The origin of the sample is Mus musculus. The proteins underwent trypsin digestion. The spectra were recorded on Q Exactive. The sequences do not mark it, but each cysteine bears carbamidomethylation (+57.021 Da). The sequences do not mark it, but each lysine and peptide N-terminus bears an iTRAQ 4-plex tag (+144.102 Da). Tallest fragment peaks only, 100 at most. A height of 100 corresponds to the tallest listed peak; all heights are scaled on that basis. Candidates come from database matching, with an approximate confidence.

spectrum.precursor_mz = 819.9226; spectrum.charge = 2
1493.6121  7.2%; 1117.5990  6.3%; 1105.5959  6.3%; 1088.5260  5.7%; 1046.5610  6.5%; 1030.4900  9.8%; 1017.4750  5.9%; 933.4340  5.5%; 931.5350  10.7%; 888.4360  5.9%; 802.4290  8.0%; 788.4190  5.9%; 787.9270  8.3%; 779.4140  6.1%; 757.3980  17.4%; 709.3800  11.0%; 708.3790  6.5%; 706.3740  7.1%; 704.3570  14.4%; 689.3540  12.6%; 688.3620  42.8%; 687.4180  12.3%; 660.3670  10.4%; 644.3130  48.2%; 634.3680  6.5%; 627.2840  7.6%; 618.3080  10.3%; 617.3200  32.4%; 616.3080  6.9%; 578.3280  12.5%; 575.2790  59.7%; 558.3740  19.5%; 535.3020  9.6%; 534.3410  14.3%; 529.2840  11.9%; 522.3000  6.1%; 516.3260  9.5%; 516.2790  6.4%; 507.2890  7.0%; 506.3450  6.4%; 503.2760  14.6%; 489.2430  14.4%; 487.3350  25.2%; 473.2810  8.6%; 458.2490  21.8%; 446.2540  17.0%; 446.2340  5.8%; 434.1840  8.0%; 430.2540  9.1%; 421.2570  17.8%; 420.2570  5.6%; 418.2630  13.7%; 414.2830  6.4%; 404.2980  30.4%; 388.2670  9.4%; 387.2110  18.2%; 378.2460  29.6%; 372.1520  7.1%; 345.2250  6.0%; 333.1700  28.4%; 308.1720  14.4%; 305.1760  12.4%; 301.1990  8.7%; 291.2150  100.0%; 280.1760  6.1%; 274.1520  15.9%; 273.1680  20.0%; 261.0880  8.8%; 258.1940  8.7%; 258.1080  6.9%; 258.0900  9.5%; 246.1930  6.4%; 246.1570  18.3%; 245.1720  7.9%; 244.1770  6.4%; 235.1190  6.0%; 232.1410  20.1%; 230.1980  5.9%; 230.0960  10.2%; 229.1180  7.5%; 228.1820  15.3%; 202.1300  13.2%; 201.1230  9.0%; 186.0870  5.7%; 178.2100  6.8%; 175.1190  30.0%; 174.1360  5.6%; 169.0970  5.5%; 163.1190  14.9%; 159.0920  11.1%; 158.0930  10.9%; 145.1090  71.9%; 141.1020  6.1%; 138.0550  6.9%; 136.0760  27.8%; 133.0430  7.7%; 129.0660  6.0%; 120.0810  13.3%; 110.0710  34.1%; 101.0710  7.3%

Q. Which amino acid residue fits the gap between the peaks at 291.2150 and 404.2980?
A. Delta = 113.0830; match: leucine or isoleucine (L/I) (residue mass 113.0841).

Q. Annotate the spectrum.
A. {"y1 +K": 291.2150, "y2 +L": 404.2980, "b1 +Q": 273.1680, "b2 +N": 387.2110, "b3 +A": 458.2490, "b4 +A": 529.2840, "b5 +D": 644.3130, "b6 +I": 757.3980, "b7 +M": 888.4360, "b8 +E": 1017.4750, "b9 +A": 1088.5260, "y3-CH4SO": 487.3350, "y4-CH4SO": 558.3740, "y5-CH4SO": 687.4180, "y7-CH4SO": 931.5350, "y8-CH4SO": 1046.5610, "y9-CH4SO": 1117.5990, "y10-NH3^2": 618.3080, "b5-NH3": 627.2840, "a1": 245.1720, "a3": 430.2540, "precursor-CH4SO^2": 787.9270, "internal-AAD": 258.1080, "internal-NAAD": 372.1520, "Q immonium": 101.0710, "tag ion": 145.1090}

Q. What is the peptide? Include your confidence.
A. QNAADIMEAM(ox)LK
Match probability: 0.99

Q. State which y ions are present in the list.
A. y1 and y2.

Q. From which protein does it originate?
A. A-kinase anchor protein 4 (Akap4, Q60662), residues 416 to 427 (not unique: other genes encoding it, 1).